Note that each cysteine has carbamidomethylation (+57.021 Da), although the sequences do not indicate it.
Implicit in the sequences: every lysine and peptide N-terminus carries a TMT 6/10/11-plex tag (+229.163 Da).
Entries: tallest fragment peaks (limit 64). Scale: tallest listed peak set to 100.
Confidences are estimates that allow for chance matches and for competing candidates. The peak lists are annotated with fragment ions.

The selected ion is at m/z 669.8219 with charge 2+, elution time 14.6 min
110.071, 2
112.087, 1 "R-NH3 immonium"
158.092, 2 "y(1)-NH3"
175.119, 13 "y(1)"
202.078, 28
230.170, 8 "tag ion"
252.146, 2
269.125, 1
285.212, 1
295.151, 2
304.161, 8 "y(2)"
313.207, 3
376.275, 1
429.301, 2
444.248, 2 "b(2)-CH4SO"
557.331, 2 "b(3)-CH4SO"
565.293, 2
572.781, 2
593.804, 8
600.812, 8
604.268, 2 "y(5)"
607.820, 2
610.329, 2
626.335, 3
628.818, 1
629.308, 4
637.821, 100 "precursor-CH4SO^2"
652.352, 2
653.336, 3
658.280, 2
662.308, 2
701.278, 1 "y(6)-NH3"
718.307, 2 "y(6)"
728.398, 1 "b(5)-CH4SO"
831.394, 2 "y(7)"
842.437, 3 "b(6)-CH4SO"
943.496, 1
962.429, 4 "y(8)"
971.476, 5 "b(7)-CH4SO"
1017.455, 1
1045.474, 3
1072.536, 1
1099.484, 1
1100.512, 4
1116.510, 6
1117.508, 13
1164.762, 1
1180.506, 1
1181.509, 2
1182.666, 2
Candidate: M[+15.9949]MINGNEER - 0.85
Modified residues: oxidation on M1
Chemical formula: C50[13C]4H92N15[15N]O19S2
Matched intensity: 56%
Backbone bonds with an ion: 6 of 8
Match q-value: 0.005
Neutral mass: 1337.629 Da

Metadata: Sample source (organism): Chryseobacterium sp. P567. Recorded for this sample: strain: WX1; material: cells; time: 24 h; medium: doxycycline degradation medium. Enzyme used for proteolysis: trypsin. The spectra come from Orbitrap Exploris 480, and fragmentation was by HCD.